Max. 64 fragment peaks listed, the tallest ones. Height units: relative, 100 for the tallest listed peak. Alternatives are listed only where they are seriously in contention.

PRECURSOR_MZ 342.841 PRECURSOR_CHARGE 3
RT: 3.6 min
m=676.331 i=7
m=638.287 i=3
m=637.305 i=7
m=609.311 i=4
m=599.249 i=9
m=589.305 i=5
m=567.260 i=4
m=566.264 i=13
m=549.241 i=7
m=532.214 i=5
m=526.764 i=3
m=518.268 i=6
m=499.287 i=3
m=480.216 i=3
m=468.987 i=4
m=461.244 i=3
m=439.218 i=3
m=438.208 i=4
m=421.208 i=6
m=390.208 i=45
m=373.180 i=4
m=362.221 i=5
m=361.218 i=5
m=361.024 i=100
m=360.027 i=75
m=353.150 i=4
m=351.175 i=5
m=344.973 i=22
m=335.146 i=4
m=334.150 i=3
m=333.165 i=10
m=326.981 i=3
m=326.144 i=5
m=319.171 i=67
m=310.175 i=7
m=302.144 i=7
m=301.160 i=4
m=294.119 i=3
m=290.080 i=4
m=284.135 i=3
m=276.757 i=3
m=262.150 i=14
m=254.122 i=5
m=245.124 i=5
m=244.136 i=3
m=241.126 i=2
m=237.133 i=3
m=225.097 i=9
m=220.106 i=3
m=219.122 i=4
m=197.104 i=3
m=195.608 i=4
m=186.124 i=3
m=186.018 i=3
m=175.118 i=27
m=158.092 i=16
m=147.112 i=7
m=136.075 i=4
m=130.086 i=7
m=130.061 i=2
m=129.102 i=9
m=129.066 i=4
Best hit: NVHSAGAAGSR, probability 0.99
Mods: none; Formula: C40H67N17O15; Monoisotopic mass: 1025.5003 Da; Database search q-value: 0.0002; Precursor neutral mass: 1025.501 Da; Residues the ladder does not order: N1-H3
Peaks accounted for: 175.118 y1, 262.150 y2, 319.171 y3, 390.208 y4, 195.608 y4^2, 461.244 y5, 518.268 y6, 589.305 y7, 676.331 y8, 351.175 b3, 438.208 b4, 566.264 b6, 637.305 b7, 158.092 y1-17, 244.136 y2-18, 245.124 y2-17, 301.160 y3-18, 302.144 y3-17, 373.180 y4-17, 333.165 b3-18, 334.150 b3-17, 549.241 b6-17, 186.124 a2, 609.311 a7, 129.066 int(AG), 197.104 int(HS-28), 225.097 int(HS), 237.133 int(VH)

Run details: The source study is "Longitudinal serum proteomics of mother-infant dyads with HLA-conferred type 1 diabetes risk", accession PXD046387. This sample is of Homo sapiens origin. Experimental condition: material: serum; clinical group: HLA-conferred type 1 diabetes risk; time: time of delivery. Digestion of the proteins employed trypsin. Acquisition: HCD on Q Exactive HF.